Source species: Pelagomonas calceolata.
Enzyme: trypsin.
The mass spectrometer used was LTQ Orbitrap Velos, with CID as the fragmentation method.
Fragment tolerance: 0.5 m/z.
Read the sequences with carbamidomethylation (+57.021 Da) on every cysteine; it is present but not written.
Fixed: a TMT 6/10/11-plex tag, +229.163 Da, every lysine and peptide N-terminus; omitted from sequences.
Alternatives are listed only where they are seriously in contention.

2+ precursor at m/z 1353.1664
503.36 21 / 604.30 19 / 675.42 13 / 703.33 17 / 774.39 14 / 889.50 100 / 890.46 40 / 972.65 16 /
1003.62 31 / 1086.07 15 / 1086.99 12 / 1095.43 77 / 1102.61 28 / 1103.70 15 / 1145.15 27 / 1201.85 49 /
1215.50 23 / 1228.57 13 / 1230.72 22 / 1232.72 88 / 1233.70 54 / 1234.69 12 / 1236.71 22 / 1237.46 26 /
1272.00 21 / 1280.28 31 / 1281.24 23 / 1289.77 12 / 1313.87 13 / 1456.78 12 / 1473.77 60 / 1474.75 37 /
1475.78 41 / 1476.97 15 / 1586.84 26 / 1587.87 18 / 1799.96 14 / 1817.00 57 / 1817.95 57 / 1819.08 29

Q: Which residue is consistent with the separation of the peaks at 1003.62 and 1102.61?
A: Observed 98.99, residue mass 99.07, matched to valine (V).

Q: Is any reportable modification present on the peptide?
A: No.

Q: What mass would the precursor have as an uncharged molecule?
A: First m/z − 1.00728, then × 2: 2704.318 Da.

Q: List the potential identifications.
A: {"SGETVADNVQGADMEAIRDVLASQ": 0.99}

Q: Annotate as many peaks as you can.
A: 503.36 b3, 604.30 b4, 675.42 a5, 703.33 b5, 774.39 b6, 889.50 b7, 890.46 b7 iso1, 972.65 y9, 1003.62 b8, 1095.43 b19(2+), 1102.61 b9, 1103.70 b9 iso1, 1230.72 b10, 1232.72 y11, 1233.70 y11 iso1, 1236.71 b22(2+), 1280.28 b23(2+), 1456.78 b13-NH3, 1473.77 b13, 1474.75 b13 iso1, 1475.78 y14, 1476.97 y14 iso1, 1586.84 b14-H2O or y15-NH3, 1799.96 y17-NH3, 1817.00 y17, 1817.95 y17 iso1

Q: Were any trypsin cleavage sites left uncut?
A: The chain stayed uncut after R18, which makes 1.

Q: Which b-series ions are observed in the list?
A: b3, b4, b5, b6, b7, b8, b9, b10, b13, b19, b22 and b23.